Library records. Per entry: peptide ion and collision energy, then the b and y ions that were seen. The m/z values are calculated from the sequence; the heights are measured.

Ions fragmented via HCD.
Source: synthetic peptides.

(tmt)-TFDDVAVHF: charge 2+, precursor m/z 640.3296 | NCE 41
166.09 (10) y1
303.15 (210) y2
331.22 (70) b1
478.29 (40) b2
593.31 (160) b3
708.34 (1000) b4
807.41 (390) b5
878.45 (350) b6
977.51 (30) b7

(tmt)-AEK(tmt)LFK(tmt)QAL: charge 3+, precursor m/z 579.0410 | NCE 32
301.21 (500) b1
331.20 (100) y3
394.26 (900) b3^2+
430.25 (500) b2
450.80 (1000) b4^2+
524.33 (900) b5^2+
653.44 (1000) y7^2+
688.46 (1000) y4
702.96 (200) b6^2+
717.96 (800) y8^2+
766.99 (200) b7^2+
835.52 (500) y5
948.61 (300) y6

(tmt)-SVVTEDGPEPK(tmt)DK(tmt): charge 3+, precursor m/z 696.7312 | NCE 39
317.20 (320) b1
376.28 (520) y1
416.27 (420) b2
473.31 (910) y4^2+
491.30 (130) y2
515.34 (360) b3
586.36 (110) y6^2+
614.87 (1000) y7^2+
616.39 (180) b4
672.38 (80) y8^2+
745.43 (120) b5
787.43 (90) y10^2+
836.96 (50) y11^2+
856.96 (110) b12^2+
860.46 (610) b6
886.50 (40) y12^2+
917.48 (140) b7
945.61 (160) y4
1143.57 (70) b9
1228.73 (40) y7

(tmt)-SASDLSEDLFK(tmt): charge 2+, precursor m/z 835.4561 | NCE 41
317.20 (370) b1
376.28 (370) y1
388.24 (210) b2
475.27 (130) b3
523.34 (250) y2
590.30 (1000) b4
636.43 (230) y3
703.38 (160) b5
751.46 (70) y4
790.41 (110) b6
880.50 (30) y5
919.46 (80) b7
967.53 (50) y6
1034.48 (400) b8
1080.61 (50) y7
1147.57 (50) b9
1282.67 (10) y9
1294.64 (10) b10